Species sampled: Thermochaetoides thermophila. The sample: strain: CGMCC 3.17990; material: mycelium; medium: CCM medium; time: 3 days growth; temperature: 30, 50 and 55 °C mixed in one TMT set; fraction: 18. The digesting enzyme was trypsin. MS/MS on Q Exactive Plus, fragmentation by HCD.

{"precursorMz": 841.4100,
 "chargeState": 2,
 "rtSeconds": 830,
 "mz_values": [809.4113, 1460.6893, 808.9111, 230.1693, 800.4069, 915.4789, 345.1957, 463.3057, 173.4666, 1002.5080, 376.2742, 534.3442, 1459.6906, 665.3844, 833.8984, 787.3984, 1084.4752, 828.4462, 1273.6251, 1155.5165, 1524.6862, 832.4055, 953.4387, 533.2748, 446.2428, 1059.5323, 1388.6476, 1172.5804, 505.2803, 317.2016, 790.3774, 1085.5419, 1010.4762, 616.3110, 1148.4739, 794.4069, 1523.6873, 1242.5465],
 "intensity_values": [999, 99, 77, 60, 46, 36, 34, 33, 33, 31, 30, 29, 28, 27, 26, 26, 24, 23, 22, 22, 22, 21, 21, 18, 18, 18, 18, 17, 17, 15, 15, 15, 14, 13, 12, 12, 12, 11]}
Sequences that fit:
1. (tmt)-DTSM(ox)SSYMASK(tmt) (confidence 99%)
Mods: a TMT 6/10/11-plex tag on the N-terminus, oxidation on M4 and a TMT 6/10/11-plex tag on K11 | Backbone bonds with an ion: 10 of 10 | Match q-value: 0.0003 | From protein: Heat shock protein hsp90-like protein (CTHT_0068330, G0SH15) | Residues: 601-611 | Observed mass: 1680.805 Da | Order taken from the database: none
Annotated peaks: [(230.1693, "cleaved tag"), (317.2016, "a1"), (345.1957, "b1"), (376.2742, "y1"), (446.2428, "b2"), (463.3057, "y2"), (505.2803, "a3"), (533.2748, "b3"), (534.3442, "y3"), (616.3110, "b4-CH4SO"), (665.3844, "y4"), (790.3774, "b6-CH4SO"), (809.4113, "prec-CH4SO 2+"), (828.4462, "y5"), (832.4055, "prec-H2O 2+"), (915.4789, "y6"), (953.4387, "b7-CH4SO"), (1002.5080, "y7"), (1084.4752, "b8-CH4SO"), (1085.5419, "y8-CH4SO"), (1148.4739, "b8"), (1155.5165, "b9-CH4SO"), (1172.5804, "y9-CH4SO"), (1242.5465, "b10-CH4SO"), (1273.6251, "y10-CH4SO")]